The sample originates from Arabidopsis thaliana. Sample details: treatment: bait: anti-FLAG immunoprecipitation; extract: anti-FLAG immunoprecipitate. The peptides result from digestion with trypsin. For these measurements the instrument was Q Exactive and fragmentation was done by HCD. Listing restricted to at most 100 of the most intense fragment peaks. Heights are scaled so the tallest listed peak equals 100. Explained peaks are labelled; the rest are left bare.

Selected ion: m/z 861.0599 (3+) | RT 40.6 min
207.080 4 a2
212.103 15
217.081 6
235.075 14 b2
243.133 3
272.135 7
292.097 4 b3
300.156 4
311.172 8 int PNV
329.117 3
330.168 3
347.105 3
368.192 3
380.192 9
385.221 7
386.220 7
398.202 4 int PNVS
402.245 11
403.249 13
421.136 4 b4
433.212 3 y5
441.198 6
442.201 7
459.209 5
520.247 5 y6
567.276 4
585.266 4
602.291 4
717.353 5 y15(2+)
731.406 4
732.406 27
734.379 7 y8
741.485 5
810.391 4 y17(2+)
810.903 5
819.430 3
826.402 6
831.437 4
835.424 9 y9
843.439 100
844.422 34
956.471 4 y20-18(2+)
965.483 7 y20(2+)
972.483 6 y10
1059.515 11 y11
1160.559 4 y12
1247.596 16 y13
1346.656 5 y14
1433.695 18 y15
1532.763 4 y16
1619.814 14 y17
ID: M(+15.99)SGEC(+57.02)APNVSVSVSTSHTTISGGGSR (prob. 99%)
Monoisotopic mass: 2580.1544 Da
Backbone bonds with an ion: 16 of 25
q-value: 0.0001
Protein match: Keratin, type II cytoskeletal 1 (KRT1, P04264)
Residues: 493-518
Neutral mass: 2580.158 Da